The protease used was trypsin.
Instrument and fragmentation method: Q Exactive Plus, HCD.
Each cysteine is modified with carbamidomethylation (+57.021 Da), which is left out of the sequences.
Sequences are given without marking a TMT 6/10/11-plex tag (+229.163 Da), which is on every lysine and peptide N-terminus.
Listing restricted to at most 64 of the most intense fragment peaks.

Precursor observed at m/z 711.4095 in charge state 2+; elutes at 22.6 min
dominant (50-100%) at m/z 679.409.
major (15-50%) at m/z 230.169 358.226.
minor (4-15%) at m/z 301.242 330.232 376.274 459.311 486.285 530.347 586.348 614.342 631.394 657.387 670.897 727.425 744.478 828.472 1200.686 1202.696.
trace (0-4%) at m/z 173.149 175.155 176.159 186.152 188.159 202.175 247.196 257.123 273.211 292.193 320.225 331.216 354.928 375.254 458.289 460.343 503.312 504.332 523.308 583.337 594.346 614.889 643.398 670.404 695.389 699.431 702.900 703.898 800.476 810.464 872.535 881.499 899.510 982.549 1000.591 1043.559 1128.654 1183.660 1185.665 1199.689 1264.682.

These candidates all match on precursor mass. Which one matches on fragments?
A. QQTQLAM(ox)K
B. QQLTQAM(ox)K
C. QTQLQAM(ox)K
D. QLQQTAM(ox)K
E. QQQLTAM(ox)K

E, which is QQQLTAM(ox)K. Looking at matched b and y ions, we get 7 for A, 7 for B, 6 for C, 8 for D and 10 for E.

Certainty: 99%
Fragment ions:
- prec-CH4SO(2+), 679.409
- whole tag, 230.169
- b_1, 358.226
- b_3, 614.342
- b_2, 486.285
- y_4-CH4SO, 631.394
- y_1, 376.274
- b_4, 727.425
- y_3-CH4SO, 530.347
- y_2-CH4SO, 459.311
- a_1, 330.232
- y_5-CH4SO, 744.478
- b_5, 828.472
- a_3, 586.348
- b_6, 899.510
- y_7-CH4SO, 1000.591
- y_6-CH4SO, 872.535
- a_2, 458.289
- a_4, 699.431
- b_7-CH4SO, 982.549
- y_4, 695.389
- y_2, 523.308
- y_3, 594.346
- b_6-H2O, 881.499
- b_5-H2O, 810.464
- a_5, 800.476
- prec-NH3(2+), 702.900